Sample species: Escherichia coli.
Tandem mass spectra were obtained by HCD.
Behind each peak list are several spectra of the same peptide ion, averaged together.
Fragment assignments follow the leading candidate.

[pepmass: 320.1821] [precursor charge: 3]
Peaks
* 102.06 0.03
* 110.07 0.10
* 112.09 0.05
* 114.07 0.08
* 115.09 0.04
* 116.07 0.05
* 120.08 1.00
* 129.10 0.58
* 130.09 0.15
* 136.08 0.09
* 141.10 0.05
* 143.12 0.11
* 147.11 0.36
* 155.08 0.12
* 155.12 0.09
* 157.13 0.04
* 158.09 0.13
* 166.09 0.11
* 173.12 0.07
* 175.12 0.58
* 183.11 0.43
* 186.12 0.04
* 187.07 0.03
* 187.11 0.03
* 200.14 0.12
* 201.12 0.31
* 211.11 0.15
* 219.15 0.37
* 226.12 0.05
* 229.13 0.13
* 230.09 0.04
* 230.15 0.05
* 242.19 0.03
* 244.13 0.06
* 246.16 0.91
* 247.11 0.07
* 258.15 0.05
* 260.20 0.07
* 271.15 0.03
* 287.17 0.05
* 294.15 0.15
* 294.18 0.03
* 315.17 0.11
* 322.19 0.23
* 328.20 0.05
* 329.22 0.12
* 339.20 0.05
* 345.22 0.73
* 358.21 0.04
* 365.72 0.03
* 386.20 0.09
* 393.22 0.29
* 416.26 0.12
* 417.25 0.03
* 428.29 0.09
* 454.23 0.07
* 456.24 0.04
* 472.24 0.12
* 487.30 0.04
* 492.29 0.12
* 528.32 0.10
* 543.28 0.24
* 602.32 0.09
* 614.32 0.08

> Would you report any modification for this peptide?
Modifications to report: none.

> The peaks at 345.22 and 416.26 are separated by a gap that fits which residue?
The gap equals 71.04 and corresponds to alanine (A), which has a residue mass of 71.04.

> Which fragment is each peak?
175.12 (y1) | 246.16 (y2) | 345.22 (y3) | 173.12 (y3^2+) | 416.26 (y4) | 487.30 (y5) | 602.32 (y6) | 365.72 (y7^2+) | 472.24 (b4) | 543.28 (b5) | 614.32 (b6) | 158.09 (y1-17) | 229.13 (y2-17) | 328.20 (y3-17) | 211.11 (b2-18) | 339.20 (b3-18) | 454.23 (b4-18) | 201.12 (a2) | 329.22 (a3) | 187.07 (DA internal) | 242.19 (LK internal) | 244.13 (KD internal) | 315.17 (KDA internal) | 386.20 (KDAA internal) | 112.09 (imm(R-17))

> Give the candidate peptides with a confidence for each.
DLKDAAVAR (confidence 99%)

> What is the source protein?
Protein YhfA (yhfA, P0ADX1), residues 95 to 103.

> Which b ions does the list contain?
b4, b5 and b6.

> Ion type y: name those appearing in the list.
y1, y2, y3, y4, y5, y6 and y7.